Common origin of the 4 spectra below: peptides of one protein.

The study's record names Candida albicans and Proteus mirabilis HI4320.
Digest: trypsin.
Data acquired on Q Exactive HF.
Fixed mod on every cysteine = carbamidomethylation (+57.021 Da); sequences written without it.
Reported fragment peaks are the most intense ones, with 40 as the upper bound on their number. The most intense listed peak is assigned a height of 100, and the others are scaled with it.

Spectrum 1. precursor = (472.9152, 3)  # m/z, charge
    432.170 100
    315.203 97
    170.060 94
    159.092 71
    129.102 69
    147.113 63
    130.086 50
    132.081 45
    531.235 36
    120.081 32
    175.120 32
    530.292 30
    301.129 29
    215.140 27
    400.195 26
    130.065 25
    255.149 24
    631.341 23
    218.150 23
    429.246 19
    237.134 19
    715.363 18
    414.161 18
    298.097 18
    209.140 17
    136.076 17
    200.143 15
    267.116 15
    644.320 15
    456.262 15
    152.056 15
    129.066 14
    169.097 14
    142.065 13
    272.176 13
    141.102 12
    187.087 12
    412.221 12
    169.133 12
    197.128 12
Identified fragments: 147.11: y1 +K | 218.15: y2 +A | 315.20: y3 +P | 429.25: y4 +N | 530.29: y5 +T | 631.34: y6 +T | 432.17: b3 +MYH | 531.24: b4 +V | 644.32: b5 +I | 715.36: b6 +A | 129.10: y1-H2O | 130.09: y1-NH3 | 412.22: y4-NH3 | 414.16: b3-H2O | 267.12: a2 | 141.10: int PA-CO | 169.10: int PA | 209.14: int HV-CO | 237.13: int HV | 301.13: int YH | 400.20: int YHV | 136.08: imm(Y)
ID: MYHVIAATTNPAK, 99%

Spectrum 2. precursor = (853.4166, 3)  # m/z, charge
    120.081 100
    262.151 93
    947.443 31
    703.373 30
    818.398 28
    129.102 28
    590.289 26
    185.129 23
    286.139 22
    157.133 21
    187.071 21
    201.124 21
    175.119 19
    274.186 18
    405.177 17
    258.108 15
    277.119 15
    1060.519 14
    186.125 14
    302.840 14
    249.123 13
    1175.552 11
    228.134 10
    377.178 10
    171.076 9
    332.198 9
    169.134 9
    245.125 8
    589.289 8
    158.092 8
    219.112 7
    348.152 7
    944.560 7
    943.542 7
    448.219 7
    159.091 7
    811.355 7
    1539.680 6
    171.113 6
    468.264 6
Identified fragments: 175.12: y1 +R | 262.15: y2 +S | 377.18: y3 +D | 590.29: y5 +NV | 703.37: y6 +I | 818.40: y7 +D | 947.44: y8 +E | 1060.52: y9 +I | 1175.55: y10 +D | 185.13: b2 +LA | 332.20: b3 +F | 158.09: y1-NH3 | 245.13: y2-NH3 | 157.13: a2 | 186.13: int GK | 219.11: int AF | 228.13: int QV | 249.12: int TF | 258.11: int EQ | 277.12: int FE | 405.18: int FEQ | 448.22: int FGKD | 120.08: imm(F)
ID: LAFEQVFGKDTFDIEDINVDSR, 99%

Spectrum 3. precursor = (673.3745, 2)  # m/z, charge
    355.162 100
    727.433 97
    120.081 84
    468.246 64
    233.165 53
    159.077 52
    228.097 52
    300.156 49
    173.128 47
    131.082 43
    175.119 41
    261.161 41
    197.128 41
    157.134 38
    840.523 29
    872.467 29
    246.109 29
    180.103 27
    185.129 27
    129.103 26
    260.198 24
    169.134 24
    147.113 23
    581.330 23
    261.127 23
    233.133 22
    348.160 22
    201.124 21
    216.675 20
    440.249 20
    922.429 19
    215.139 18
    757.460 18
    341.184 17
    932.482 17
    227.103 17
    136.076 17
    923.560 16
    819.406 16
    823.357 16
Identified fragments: 147.11: y1 +K | 260.20: y2 +L | 727.43: y6 | 840.52: y7 +L | 159.08: b2 +SA | 246.11: b3 +S | 129.10: y1-H2O | 923.56: y8-CH4SO | 228.10: b3-H2O | 341.18: b4-H2O | 131.08: a2 | 348.16: int SLM(ox) | 355.16: int PEQ | 468.25: int LPEQ | 581.33: int PEQIL
ID: SASLM(ox)LPEQILK, 99%

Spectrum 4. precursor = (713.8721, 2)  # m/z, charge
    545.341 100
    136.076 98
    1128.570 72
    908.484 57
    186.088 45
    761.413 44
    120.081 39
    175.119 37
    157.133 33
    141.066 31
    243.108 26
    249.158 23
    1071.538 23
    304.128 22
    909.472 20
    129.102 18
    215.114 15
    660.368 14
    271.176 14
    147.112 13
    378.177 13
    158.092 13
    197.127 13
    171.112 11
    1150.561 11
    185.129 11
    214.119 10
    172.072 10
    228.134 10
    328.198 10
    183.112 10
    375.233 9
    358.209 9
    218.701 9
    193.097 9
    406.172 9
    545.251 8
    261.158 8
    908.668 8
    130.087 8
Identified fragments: 175.12: y1 +R | 375.23: y3 +LS | 545.34: y5 +GL | 660.37: y6 +D | 761.41: y7 +T | 908.48: y8 +F | 1071.54: y9 +Y | 1128.57: y10 +G | 186.09: b3 +GGA | 358.21: y3-NH3 | 158.09: a3 | 157.13: int AI-CO | 171.11: int IG | 185.13: int AI | 120.08: imm(F) | 136.08: imm(Y)
ID: GGAIGYFTDGLLSR, 99%

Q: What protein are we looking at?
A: Inosine/xanthosine triphosphatase (PMI3715, B4EY51, Proteus mirabilis).

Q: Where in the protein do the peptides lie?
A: MYHVIAATTNPAK (1-13), LAFEQVFGKDTFDIEDINVDSR (19-40), SASLMLPEQILK (101-112), GGAIGYFTDGLLSR (137-150).

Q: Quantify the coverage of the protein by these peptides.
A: covered=61; length=179 residues; coverage=34%